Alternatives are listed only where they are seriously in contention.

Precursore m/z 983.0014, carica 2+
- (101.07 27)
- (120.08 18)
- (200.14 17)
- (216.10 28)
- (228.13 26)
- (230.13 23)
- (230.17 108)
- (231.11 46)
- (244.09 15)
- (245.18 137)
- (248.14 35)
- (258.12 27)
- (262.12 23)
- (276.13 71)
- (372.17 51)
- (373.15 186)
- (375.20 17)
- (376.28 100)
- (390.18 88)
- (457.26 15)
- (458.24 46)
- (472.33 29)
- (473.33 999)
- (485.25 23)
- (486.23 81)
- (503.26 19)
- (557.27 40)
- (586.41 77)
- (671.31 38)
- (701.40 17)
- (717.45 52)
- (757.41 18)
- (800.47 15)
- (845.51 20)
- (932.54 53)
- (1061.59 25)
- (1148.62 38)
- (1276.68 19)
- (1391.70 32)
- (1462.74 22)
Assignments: a1 101.07 | imm F 120.08 | NL-CO internal 200.14 | QS internal 216.10 | NL internal 228.13 | whole tag 230.17 | DQ internal 244.09 | a2 248.14 | b2-H2O 258.12 | FN internal 262.12 | b2 276.13 | b3-H2O 372.17 | b3-NH3 373.15 | FNL internal 375.20 | y1 376.28 | b3 390.18 | y2 473.33 | b4-H2O 485.25 | b4-NH3 486.23 | b4 503.26 | b5-NH3 557.27 | y3 586.41 | b6-H2O 671.31 | y4 717.45 | y5 845.51 | y6 932.54 | y7 1061.59 | y8 1148.62 | y9 1276.68 | y10 1391.70 | y11 1462.74
Possible identities:
1) QFNLADQSESQMIPK[+229.1629] 0.99
Mods: a TMT 6/10/11-plex tag on K15
Calculated mass: 1963.9876 Da
Share of listed intensity explained: 87%
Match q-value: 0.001
Source protein: HTH-type transcriptional regulator SarS (sarS, Q7A2Y8)
Residues: 117-131
Species: Staphylococcus aureus
Observed mass: 1963.988 Da

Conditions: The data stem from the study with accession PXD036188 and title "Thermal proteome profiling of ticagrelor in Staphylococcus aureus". This one is from Staphylococcus aureus. Sample conditions: tmt mix: ticagrelor doses and temperatures (2D thermal proteome profiling). Peptides were produced with trypsin as the protease. MS/MS acquired on Q Exactive.